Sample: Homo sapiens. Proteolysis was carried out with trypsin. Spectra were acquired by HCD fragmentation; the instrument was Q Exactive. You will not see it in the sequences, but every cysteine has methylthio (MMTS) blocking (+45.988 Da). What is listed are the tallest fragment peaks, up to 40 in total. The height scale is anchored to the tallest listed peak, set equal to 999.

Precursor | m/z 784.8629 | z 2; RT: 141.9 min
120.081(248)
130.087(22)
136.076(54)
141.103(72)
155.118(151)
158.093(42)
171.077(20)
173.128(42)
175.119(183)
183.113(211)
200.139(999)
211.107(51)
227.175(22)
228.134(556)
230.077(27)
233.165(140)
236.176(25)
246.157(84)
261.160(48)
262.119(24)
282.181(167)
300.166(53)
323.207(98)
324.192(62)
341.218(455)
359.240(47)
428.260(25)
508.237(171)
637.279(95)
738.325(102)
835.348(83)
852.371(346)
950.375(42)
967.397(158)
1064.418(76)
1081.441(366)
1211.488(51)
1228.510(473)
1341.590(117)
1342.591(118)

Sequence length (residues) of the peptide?
It contains 13 residues.

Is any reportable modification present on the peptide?
No modifications to list.

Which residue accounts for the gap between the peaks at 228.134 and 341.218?
The residue mass of leucine or isoleucine (L/I) is 113.084, which matches the gap of 113.084.

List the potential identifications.
NLLFNDNTECLAR 0.99

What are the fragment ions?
{"120.081": "F immonium", "158.093": "y_1-17", "175.119": "y_1", "200.139": "a_2", "211.107": "b_2-17", "227.175": "LL internal", "228.134": "b_2", "230.077": "ND internal", "233.165": "LF-28 internal", "246.157": "y_2", "261.160": "LF internal", "262.119": "FN internal", "323.207": "b_3-18", "324.192": "b_3-17", "341.218": "b_3", "359.240": "y_3", "508.237": "y_4", "637.279": "y_5", "738.325": "y_6", "835.348": "y_7-17", "852.371": "y_7", "950.375": "y_8-17", "967.397": "y_8", "1064.418": "y_9-17", "1081.441": "y_9", "1211.488": "y_10-17", "1228.510": "y_10", "1341.590": "y_11", "1342.591": "y_11 iso1"}

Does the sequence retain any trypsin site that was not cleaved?
Missed sites: 0.

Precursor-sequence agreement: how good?
By calculation the m/z is 784.8634, which means an error of -0.7 ppm.

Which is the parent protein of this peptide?
Lactotransferrin (LTF, P02788), residues 659 to 671.

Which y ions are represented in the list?
y1, y2, y3, y4, y5, y6, y7, y8, y9, y10 and y11.